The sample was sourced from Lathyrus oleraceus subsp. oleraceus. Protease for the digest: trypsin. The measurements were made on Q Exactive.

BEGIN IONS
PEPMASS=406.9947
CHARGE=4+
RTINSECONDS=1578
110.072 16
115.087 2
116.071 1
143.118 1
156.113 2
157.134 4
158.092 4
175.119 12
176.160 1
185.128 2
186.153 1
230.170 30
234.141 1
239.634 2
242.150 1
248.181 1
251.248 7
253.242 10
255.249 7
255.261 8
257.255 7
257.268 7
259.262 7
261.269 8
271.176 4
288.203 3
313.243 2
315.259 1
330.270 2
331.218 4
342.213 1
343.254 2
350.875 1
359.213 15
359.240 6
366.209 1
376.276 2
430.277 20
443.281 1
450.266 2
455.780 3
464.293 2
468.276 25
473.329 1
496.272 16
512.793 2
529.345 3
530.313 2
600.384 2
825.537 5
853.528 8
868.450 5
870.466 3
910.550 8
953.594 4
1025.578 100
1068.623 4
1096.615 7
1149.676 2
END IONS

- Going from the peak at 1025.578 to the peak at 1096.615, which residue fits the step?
  Gap 71.037: alanine (A), residue mass 71.037.

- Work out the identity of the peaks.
  110.072	imm. H
157.134	internal AI-CO
158.092	y1-NH3
175.119	y1
185.128	internal AI
230.170	whole tag
239.634	b2-H2O++
242.150	internal AVA
271.176	y2-NH3
288.203	y2
331.218	a1
342.213	y3-NH3
359.213	b1
359.240	y3
366.209	b6+++
430.277	y4
455.780	b4++
468.276	a2
496.272	b2
529.345	y5
530.313	internal K[TMT6plex]GD
600.384	y6
825.537	a3
853.528	b3
910.550	b4
1025.578	b5
1068.623	a6
1096.615	b6

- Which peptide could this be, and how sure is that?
  1) [TMT6plex]-EHK[TMT6plex]GDAVAAIR | very high, 99%